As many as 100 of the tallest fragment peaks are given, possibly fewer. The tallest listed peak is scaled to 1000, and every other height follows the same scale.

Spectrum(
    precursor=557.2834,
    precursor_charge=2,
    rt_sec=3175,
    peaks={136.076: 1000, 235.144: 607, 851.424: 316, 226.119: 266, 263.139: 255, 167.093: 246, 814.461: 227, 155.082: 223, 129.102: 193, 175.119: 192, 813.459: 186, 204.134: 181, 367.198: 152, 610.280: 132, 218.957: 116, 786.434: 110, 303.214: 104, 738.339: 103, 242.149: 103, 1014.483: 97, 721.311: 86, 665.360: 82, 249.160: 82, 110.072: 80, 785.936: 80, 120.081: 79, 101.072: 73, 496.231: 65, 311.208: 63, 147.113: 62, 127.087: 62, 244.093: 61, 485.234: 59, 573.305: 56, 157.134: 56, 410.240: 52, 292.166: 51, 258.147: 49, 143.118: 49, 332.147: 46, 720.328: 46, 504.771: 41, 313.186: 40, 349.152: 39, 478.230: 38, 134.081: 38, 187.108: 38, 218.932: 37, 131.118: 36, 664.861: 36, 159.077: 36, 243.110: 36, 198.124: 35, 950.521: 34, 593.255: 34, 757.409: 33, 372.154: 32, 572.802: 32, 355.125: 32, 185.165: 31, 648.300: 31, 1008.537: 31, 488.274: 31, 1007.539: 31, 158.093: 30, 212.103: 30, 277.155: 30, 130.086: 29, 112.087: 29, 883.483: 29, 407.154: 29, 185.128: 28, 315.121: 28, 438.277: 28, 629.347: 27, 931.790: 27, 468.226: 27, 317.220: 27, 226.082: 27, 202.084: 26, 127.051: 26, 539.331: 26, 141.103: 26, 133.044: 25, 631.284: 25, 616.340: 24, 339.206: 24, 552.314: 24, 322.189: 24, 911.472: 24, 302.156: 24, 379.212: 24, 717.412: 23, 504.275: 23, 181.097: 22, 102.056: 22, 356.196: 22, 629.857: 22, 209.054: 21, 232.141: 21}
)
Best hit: VYLQNE(+57.02)YK, probability 55%
Fragment matches: {"imm(Q)": 101.072, "y1-18": 129.102, "y1-17": 130.086, "imm(Y)": 136.076, "y1": 147.113, "a2": 235.144, "b2": 263.139, "y2-18": 292.166, "y3-18": 478.230, "y3": 496.231, "b4": 504.275, "y4-17": 593.255, "y4": 610.280, "y5-18": 720.328, "y5-17": 721.311, "y5": 738.339, "y6": 851.424, "y7": 1014.483}

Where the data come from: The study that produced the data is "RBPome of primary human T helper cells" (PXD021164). This sample is of Homo sapiens origin. The study maps RNA-binding proteins (the RBPome) of primary T helper cells by UV crosslinking followed by oligo-dT RNA interactome capture and orthogonal organic phase separation. This human RNA interactome capture subset compares UV-crosslinked with non-crosslinked CD4+ T cell blasts cultured under TH0 conditions from separate donors, plus one induced regulatory T cell sample. Experimental condition: material: CD4+ T helper cells (TH0 culture); treatment: UV crosslinking; extract: oligo-dT RNA interactome capture eluate, RNase treated. The peptides come from proteins digested with trypsin. Peptides were fragmented with HCD and the spectra were recorded on Q Exactive HF.